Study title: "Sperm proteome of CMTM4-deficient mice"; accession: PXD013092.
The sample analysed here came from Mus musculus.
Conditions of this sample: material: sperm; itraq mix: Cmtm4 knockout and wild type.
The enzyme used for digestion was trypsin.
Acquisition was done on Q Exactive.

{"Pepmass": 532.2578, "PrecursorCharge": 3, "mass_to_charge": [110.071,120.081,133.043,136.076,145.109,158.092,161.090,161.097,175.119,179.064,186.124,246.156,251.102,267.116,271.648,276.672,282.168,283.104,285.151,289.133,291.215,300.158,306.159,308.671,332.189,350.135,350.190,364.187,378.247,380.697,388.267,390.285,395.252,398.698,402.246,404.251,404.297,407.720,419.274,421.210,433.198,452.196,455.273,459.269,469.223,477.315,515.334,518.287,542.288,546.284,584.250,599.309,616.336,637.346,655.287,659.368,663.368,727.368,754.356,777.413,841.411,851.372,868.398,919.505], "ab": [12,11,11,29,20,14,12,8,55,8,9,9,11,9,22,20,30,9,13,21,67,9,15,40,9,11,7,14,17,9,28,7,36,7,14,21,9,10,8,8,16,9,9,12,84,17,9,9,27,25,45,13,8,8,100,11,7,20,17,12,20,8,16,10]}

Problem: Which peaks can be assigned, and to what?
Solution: 175.119: y1; 306.159: y2; 469.223: y3; 584.250: y4; 655.287: y5; 754.356: y6; 868.398: y7; 282.168: b1; 395.252: b2; 542.288: b3; 271.648: b3(2+); 599.309: b4; 300.158: b4(2+); 727.368: b5; 364.187: b5(2+); 841.411: b6; 421.210: b6(2+); 158.092: y1-NH3; 289.133: y2-NH3; 452.196: y3-NH3; 851.372: y7-NH3; 663.368: b5-CH4SO; 777.413: b6-CH4SO; 350.135: internal ADY; 110.071: imm(H); 136.076: imm(Y); 145.109: intact tag

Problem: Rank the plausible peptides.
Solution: [+144.1021]-HIM[+15.9949]GQNVADYMR
Estimated confidence: near certain

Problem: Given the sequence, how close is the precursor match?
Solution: m/z calculated: 532.2577. Resulting error: +0.1 ppm.